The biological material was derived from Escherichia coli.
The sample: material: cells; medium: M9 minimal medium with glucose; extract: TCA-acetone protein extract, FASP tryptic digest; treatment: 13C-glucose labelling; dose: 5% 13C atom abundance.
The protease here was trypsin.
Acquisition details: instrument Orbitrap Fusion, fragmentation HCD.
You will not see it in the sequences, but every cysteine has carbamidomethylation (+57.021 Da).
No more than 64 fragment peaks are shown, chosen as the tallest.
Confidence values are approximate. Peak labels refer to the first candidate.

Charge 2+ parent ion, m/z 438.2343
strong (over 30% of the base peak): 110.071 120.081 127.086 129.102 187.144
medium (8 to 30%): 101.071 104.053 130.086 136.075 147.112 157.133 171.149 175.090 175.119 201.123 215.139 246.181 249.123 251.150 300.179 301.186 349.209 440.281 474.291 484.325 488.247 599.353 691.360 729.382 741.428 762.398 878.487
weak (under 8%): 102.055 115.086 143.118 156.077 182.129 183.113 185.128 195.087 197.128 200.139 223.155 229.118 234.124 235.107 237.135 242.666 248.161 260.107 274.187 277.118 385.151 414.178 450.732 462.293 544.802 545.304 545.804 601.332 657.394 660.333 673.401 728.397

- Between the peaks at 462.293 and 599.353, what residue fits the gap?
  Here the gap is 137.060, a match for histidine (H) with its residue mass of 137.059.

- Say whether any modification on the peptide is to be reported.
  Modifications to report: none.

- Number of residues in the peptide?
  A total of 7 residues.

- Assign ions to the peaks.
  147.112	y_1
248.161	y_2
349.209	y_3
462.293	y_4
599.353	y_5
300.179	y_5(2+)
728.397	y_6
277.118	b_2
414.178	b_3
129.102	y_1-H2O
130.086	y_1-NH3
249.123	a_2
102.055	E immonium
110.071	H immonium
120.081	F immonium

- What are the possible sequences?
  FEHITTK (confidence 99%)